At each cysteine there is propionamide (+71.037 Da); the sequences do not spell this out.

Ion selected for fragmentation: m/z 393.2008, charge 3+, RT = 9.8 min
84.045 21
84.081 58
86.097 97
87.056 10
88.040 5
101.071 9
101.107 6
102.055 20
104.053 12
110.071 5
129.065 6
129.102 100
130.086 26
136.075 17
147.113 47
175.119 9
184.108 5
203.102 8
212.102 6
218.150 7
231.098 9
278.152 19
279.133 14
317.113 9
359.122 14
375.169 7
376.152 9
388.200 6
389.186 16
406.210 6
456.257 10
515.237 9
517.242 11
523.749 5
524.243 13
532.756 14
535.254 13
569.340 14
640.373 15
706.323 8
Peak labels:
y1-H2O+	129.102
Imm-L/I	86.097
Imm-K-NH3	84.081
y1+	147.113
y1-NH3+	130.086
Imm-E-H2O	84.045
Imm-E	102.055
y2+	278.152
y3-NH3+	389.186
y9++	532.756
y9-NH3++	524.243
y4+	535.254
Imm-M	104.053
y4-H2O+	517.242
Imm-N	87.056
int TE	231.098
Imm-Q	101.071
y6+	706.323
int TE-CO	203.102
y3-H2O+	388.200
y3+	406.210
Imm-K	101.107
y9-H2O++	523.749
Possible sequences:
1. LKTEGNEQMK (99%)
Explained intensity: 77% | Bond coverage: 6 of 9 | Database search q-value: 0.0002 | From protein: Small glutamine-rich tetratricopeptide repeat-containing protein alpha (SGTA, Q32LM2) | Position in protein: 94-103 | Organism: Bos taurus | Measured neutral mass: 1176.581 Da

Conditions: Sample source (organism): Bos taurus. Experimental condition: strain: German Holstein; material: kidney cortex and medulla; medium: total mixed ration, 15% crude protein. The sample was digested using trypsin. Instrument | Q Exactive HF.